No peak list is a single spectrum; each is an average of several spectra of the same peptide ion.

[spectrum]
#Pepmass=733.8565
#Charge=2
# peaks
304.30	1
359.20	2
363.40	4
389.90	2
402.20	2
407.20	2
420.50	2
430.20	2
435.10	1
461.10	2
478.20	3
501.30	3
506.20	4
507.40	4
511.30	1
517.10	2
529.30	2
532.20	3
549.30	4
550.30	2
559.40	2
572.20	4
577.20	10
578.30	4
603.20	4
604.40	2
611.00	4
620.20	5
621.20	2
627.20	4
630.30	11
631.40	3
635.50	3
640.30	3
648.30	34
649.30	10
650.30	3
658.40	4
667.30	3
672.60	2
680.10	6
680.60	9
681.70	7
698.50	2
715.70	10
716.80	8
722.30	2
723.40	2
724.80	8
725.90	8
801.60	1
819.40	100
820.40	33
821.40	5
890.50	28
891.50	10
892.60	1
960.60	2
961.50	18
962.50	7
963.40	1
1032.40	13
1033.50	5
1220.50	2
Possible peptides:
- FVGMAAAPSGASTGSR	confident, 99%
Modifications: none; Matched intensity: 70%; Backbone bonds with an ion: 7 of 15; Protein: Enolase (eno, P0A6P9); Protein positions: 31-46; Taxon: Escherichia coli; Residues whose order the peaks leave open: F1-V2, G3-M4, P8-S9, G10-A11, S12-R16
Assigned peaks: {"y9": 819.40, "b7": 648.30, "y9 13C": 820.40, "y10": 890.50, "y11": 961.50, "y12": 1032.40, "b7-18": 630.30, "y10 13C": 891.50, "b6": 577.20, "b7 13C": 649.30, "y11 13C": 962.50, "a7": 620.20, "y12 13C": 1033.50, "y14(2+)": 611.00, "y5": 507.40, "a6": 549.30, "b5": 506.20, "b7-18 13C": 631.40, "y7": 635.50, "a5": 478.20, "y14": 1220.50, "b11": 960.60}

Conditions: The origin of the sample is Escherichia coli. The peptide ions were fragmented by CID. The fragment scans are low resolution (about ±0.5 m/z).